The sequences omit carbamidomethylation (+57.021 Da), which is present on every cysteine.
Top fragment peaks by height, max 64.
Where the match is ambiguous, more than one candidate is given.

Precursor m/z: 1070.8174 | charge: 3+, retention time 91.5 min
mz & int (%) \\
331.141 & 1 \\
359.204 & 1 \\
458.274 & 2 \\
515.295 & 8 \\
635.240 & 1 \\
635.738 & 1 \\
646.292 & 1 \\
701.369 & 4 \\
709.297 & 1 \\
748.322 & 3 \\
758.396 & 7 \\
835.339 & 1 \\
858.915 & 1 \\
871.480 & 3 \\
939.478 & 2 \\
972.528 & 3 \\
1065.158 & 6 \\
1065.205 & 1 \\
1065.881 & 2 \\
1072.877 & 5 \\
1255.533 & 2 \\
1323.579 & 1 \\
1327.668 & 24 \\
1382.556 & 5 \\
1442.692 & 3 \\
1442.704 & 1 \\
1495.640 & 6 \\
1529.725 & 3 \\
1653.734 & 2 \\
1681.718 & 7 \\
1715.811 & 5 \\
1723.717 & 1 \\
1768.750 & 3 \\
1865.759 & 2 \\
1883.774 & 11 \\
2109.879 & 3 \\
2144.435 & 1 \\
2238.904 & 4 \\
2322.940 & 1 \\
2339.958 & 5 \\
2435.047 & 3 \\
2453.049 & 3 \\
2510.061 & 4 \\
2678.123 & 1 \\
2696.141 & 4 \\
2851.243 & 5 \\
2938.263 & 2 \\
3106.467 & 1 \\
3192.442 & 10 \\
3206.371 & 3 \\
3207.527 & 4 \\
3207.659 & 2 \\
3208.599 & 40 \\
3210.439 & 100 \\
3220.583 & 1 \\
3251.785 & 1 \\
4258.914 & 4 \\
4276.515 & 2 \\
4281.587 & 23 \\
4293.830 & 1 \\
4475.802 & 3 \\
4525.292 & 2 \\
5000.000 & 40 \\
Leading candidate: MEVPHDGPMCDLLWSDPEETLGWGVSPR - almost certain, 99%
Elemental formula: C140H208N36O45S3; Theoretical neutral mass: 3209.4256 Da; Intensity explained: 58%; Cleavages seen: 15 of 27; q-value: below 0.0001; Measured neutral mass: 3209.430 Da; Order not shown by the fragments: M1-D6, G7-D11, P17-E18, S26-R28
Peak assignments:
  3210.439 precursor
  1327.668 y12
  1883.774 b16
  515.295 y5
  758.396 y7
  1681.718 b14
  1495.640 b13
  1715.811 y15
  2339.958 b20
  1382.556 b12
  2696.141 b23
  2238.904 b19
  701.369 y6
  2510.061 b22
  871.480 y8
  1529.725 y14
  748.322 b13(2+)
  2109.879 b18
  2453.049 b21
  1442.692 y13
  2435.047 b21-18
  1768.750 b15
  972.528 y9
  1653.734 a14
  1865.759 b16-18
  1255.533 b22(2+)
  458.274 y4
  359.204 y3
  2678.123 b23-18
  635.738 b11(2+)+i
  635.240 b11(2+)
  709.297 b6

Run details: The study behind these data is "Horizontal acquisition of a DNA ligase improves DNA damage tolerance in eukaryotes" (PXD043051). The material is from Adineta vaga. The sample: material: whole animal soluble protein extract. Protease used: trypsin. The instrument used was timsTOF Pro.